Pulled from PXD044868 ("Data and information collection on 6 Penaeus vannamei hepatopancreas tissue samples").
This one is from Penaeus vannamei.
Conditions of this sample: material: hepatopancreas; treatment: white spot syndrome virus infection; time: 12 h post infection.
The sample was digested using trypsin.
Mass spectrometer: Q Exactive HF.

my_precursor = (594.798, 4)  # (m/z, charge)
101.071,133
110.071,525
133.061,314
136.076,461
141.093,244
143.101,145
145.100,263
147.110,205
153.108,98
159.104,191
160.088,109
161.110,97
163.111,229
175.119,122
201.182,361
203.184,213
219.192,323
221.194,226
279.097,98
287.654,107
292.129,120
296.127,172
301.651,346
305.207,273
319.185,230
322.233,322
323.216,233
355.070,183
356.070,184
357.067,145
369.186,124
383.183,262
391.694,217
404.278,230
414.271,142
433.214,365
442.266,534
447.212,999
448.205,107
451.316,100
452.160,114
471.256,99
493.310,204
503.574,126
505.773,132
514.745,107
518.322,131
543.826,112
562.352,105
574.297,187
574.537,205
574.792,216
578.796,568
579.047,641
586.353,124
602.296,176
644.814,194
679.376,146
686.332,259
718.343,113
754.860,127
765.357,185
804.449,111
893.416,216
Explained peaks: {"175.119": "y1", "505.773": "y5++", "644.814": "y7++", "718.343": "y8++", "404.278": "b1", "518.322": "b2", "804.449": "b5", "471.256": "b6++", "686.332": "y8-CH4SO++", "578.796": "prec-CH4SO++++", "101.071": "immonium Q", "110.071": "immonium H", "136.076": "immonium Y", "579.047": "prec-CH4SO++++ isotope"}
Leading candidate: [iTRAQ8plex]-VNQGTHM[Oxidation]YDK[iTRAQ8plex]ENC[Carbamidomethyl]R
Estimated probability: 0.90
Modified residues: an iTRAQ 8-plex tag on the N-terminus, oxidation on M7, an iTRAQ 8-plex tag on K10 and carbamidomethylation on C13 | Formula: C84[13C]14H158N30[15N]2O32S2 | Calculated mass: 2375.1572 Da | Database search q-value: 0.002 | Order not shown by the fragments: Q3-T5, Y8-D9, K10-C13